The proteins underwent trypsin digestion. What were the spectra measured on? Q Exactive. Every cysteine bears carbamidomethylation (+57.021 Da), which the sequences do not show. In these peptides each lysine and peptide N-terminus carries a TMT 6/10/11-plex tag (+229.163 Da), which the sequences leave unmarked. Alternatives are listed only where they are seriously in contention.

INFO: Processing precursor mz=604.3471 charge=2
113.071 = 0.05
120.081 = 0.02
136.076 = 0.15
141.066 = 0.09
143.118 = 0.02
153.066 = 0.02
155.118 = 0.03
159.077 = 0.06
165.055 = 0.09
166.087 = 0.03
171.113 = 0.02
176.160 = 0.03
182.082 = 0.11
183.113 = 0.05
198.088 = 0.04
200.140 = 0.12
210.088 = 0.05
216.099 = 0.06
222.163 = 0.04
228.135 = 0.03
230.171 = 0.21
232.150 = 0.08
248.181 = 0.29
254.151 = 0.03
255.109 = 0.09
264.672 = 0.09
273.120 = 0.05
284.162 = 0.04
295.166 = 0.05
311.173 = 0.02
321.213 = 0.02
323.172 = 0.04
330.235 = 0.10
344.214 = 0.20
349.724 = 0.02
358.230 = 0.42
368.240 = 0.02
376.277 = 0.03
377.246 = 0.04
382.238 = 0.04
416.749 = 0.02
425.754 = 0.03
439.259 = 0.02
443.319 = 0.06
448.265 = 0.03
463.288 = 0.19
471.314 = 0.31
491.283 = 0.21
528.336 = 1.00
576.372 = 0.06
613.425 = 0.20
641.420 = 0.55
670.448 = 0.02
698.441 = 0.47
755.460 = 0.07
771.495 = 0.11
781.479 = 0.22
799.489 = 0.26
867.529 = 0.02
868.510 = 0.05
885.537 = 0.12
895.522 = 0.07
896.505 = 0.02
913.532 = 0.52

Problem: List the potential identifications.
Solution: QLGLGTNIY
Match probability: 99%

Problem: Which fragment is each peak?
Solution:
136.076	Y immonium
141.066	internal GT-H2O
143.118	internal LG-CO
159.077	internal GT
171.113	internal LG
182.082	y(1)+
198.088	internal TN-H2O
200.140	internal NI-CO
216.099	internal TN
228.135	internal NI
230.171	whole tag
255.109	internal GTN-H2O
273.120	internal GTN
295.166	y(2)+
330.235	a(1)+
358.230	b(1)+
443.319	a(2)+
471.314	b(2)+
528.336	b(3)+
613.425	a(4)+
641.420	b(4)+
670.448	a(5)+
698.441	b(5)+
771.495	a(6)+
781.479	b(6)-H2O+
799.489	b(6)+
885.537	a(7)+
895.522	b(7)-H2O+
896.505	b(7)-NH3+
913.532	b(7)+

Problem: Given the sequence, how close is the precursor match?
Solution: m/z (calc) = 604.3478; error = -1.2 ppm.